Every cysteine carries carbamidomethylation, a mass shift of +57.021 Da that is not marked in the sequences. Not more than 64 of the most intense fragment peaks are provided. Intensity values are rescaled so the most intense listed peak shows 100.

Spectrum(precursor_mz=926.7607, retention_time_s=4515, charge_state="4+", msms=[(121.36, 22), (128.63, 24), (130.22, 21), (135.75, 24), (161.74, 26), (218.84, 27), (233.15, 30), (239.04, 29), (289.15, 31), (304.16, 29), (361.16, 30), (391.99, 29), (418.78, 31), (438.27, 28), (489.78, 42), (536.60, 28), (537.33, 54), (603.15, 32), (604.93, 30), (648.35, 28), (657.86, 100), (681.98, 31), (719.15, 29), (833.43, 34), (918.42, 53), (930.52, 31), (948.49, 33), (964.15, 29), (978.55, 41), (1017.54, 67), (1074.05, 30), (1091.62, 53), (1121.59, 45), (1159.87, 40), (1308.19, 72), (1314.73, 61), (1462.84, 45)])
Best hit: PIQKPIEATIPAPSPYLFSEPLPSISSLDLDVLR [tentative, 60%] or something else [tentative, 40%]
Ions assigned: 489.78 b9++; 537.33 b10-H2O++; 657.86 y12++; 930.52 y8+; 978.55 b9+; 1017.54 y9+; 1074.05 y19-NH3++; 1091.62 b10+; 1314.73 y12+

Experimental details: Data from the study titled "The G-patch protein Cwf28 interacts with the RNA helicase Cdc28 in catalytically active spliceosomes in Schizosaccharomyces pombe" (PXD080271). Organism: Schizosaccharomyces pombe. Protein cleavage by trypsin. Fragmentation was carried out by HCD, with LTQ Orbitrap Elite as the instrument.